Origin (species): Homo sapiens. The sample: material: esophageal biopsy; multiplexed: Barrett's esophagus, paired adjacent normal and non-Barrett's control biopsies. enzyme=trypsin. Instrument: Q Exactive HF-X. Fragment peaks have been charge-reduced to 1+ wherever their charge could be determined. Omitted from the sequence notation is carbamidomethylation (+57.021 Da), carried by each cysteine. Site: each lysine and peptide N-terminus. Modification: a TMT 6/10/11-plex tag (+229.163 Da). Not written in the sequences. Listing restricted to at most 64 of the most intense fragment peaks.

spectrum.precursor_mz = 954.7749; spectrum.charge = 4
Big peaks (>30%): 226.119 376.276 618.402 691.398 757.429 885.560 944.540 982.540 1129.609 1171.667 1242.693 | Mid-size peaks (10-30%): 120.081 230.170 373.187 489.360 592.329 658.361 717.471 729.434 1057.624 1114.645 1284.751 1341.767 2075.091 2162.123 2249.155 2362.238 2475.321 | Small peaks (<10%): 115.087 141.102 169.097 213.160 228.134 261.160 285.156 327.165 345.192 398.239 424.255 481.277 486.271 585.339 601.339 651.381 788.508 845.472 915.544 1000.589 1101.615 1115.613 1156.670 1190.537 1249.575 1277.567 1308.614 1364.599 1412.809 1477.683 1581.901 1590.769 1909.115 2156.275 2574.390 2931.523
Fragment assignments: 376.28 y1; 489.36 y2; 618.40 y3; 717.47 y4; 788.51 y5; 885.56 y6; 1000.59 y7; 1115.61 y8; 2075.09 y15; 2162.12 y16; 2249.16 y17; 2362.24 y18; 2475.32 y19; 2574.39 y20; 601.34 b3; 658.36 b4; 757.43 b5; 982.54 b7; 1129.61 b8; 1242.69 b9; 1341.77 b10; 2156.28 b16; 2931.52 b23; 729.43 a5; 1101.62 a8; 141.10 internal-PA-CO; 169.10 internal-PA; 213.16 internal-LV; 226.12 internal-PQ; 261.16 internal-FL; 373.19 internal-PQF; 486.27 internal-PQFL; 585.34 internal-PQFLV; 120.08 immonium F; 230.17 tag ion
First choice: IEEGVPQFLVLISSGKSDDEVDDPAVELK (high)
Modified residues: only the fixed ones
Precursor mass error: +0.1 ppm
Explained intensity: 69%
Source protein: Collagen alpha-3(VI) chain (COL6A3, P12111)
Position in protein: 1332-1360
Neutral mass: 3815.070 Da